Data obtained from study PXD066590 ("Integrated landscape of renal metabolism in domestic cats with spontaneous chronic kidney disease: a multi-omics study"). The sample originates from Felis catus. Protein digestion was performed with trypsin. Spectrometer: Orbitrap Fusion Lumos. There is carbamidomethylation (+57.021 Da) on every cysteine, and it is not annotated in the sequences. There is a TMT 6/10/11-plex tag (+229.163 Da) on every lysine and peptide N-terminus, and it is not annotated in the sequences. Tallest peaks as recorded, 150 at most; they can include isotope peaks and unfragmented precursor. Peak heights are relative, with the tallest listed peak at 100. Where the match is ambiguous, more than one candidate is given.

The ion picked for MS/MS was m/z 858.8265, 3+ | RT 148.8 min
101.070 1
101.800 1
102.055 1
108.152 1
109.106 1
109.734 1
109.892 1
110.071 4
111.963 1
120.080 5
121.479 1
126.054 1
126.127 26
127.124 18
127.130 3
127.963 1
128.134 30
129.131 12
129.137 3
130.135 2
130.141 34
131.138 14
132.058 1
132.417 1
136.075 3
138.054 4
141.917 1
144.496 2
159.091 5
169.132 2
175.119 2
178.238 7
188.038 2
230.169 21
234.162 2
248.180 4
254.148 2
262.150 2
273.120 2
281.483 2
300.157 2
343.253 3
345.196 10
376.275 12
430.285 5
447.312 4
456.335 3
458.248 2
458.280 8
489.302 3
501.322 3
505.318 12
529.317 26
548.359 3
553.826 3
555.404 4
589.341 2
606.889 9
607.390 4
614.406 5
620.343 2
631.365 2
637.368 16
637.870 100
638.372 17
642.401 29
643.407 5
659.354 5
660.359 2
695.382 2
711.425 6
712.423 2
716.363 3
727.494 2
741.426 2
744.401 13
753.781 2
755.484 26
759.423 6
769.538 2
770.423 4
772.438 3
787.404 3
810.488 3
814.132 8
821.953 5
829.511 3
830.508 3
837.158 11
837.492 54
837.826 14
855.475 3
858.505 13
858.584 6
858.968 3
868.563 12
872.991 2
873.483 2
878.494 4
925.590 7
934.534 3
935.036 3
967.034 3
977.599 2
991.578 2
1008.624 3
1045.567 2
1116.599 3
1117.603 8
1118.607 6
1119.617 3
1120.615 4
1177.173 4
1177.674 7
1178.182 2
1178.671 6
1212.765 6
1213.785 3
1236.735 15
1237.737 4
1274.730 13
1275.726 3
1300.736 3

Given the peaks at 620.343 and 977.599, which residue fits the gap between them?
The interval measures 357.256 and matches lysine (K) with a TMT 6/10/11-plex tag, residue mass 357.258.

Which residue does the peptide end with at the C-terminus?
That is lysine (K).

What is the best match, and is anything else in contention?
DLAILLGM(+15.99)LDPAEKDEK (prob. 0.99)

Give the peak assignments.
imm(E) (102.055), reporter (126.127), reporter (127.124), reporter (127.130), reporter (128.134), reporter (129.131), reporter (129.137), reporter (130.135), reporter (130.141), reporter (131.138), intact tag (230.169), b1 (345.196), y1 (376.275), a2 (430.285), b2 (458.280), y4(2+) (489.302), a3 (501.322), y2 (505.318), b3 (529.317), y5(2+) (553.826), y6(2+) (589.341), a4 (614.406), y3 (620.343), y7(2+) (637.870), y7(2+) M+1 (638.372), b4 (642.401), b4 M+1 (643.407), y8(2+) (695.382), a5 (727.494), b5 (755.484), int. PAEKD (770.423), prec-CH4SO(3+) (837.492), prec-CH4SO(3+) M+1 (837.826), b6 (868.563), b7 (925.590), y13-CH4SO(2+) (935.036), y13(2+) (967.034), y4 (977.599), b8-CH4SO (1008.624), y6 (1177.674), y6 M+1 (1178.671), b10-CH4SO (1236.735), b10-CH4SO M+1 (1237.737), y7 (1274.730), y7 M+1 (1275.726), b10 (1300.736)

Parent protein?
Peroxiredoxin-6 (PRDX6, A0ABI7WE97), residues 131 to 147.

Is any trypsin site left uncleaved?
1 altogether: after K14.

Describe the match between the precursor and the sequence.
Theoretical m/z = 858.8271, thus error = -0.7 ppm.